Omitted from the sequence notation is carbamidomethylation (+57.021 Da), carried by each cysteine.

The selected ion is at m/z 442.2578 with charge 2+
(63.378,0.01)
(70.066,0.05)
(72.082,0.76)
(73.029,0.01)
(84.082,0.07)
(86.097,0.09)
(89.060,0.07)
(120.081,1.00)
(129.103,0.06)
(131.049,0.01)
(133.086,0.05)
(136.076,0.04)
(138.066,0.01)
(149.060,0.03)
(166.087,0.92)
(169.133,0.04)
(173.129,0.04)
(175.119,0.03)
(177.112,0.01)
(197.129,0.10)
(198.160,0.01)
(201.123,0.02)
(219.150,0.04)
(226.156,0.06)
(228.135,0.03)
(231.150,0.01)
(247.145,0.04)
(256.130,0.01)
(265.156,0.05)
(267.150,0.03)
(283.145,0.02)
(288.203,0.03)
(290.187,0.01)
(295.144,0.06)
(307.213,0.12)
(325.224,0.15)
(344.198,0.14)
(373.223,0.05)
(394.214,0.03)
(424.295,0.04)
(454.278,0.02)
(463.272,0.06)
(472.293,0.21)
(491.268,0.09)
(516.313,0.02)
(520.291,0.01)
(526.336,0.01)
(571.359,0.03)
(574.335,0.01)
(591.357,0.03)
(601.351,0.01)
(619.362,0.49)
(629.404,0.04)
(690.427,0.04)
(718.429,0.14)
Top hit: KPVFFVF - good, 95%
Formula: C48H66N8O8
Theoretical neutral mass: 882.5004 Da
Bond coverage: 5 of 6
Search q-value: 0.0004
Protein match: Fructose-bisphosphate aldolase (SMACR_08213, A0A8S8ZDL3)
Location: 261-267
Marked peaks:
(63.378,0.01) n/a
(70.066,0.05) Imm-P
(72.082,0.76) Imm-V
(73.029,0.01) n/a
(84.082,0.07) Imm-K-NH3
(86.097,0.09) n/a
(89.060,0.07) n/a
(120.081,1.00) Imm-F
(129.103,0.06) n/a
(131.049,0.01) n/a
(133.086,0.05) n/a
(136.076,0.04) n/a
(138.066,0.01) n/a
(149.060,0.03) n/a
(166.087,0.92) y1+
(169.133,0.04) PV-CO internal
(173.129,0.04) n/a
(175.119,0.03) n/a
(177.112,0.01) n/a
(197.129,0.10) PV internal
(198.160,0.01) a2+
(201.123,0.02) n/a
(219.150,0.04) n/a
(226.156,0.06) b2+
(228.135,0.03) b4-NH3++
(231.150,0.01) n/a
(247.145,0.04) y2-H2O+
(256.130,0.01) n/a
(265.156,0.05) y2+
(267.150,0.03) FF-CO internal
(283.145,0.02) n/a
(288.203,0.03) n/a
(290.187,0.01) n/a
(295.144,0.06) FF internal
(307.213,0.12) b3-H2O+
(325.224,0.15) b3+
(344.198,0.14) PVF internal
(373.223,0.05) n/a
(394.214,0.03) y3-H2O+
(424.295,0.04) n/a
(454.278,0.02) b4-H2O+
(463.272,0.06) n/a
(472.293,0.21) b4+
(491.268,0.09) PVFF internal
(516.313,0.02) n/a
(520.291,0.01) n/a
(526.336,0.01) n/a
(571.359,0.03) n/a
(574.335,0.01) n/a
(591.357,0.03) n/a
(601.351,0.01) b5-H2O+
(619.362,0.49) b5+
(629.404,0.04) n/a
(690.427,0.04) n/a
(718.429,0.14) b6+

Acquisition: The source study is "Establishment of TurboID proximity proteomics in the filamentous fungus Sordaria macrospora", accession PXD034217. Origin (species): Sordaria macrospora. The sample: material: mycelium; medium: Sordaria Westergaard's medium with 50 nM biotin and 40 mg/L arginine; time: 4 days growth; treatment: biotin boost 10 µM, 30 min; extract: biotin affinity purification (Strep-Tactin). The protein sample was treated with trypsin for digestion. The data come from Q Exactive HF. The peak lists were processed by MaxQuant, which moves fragments of known charge to their 1+ m/z.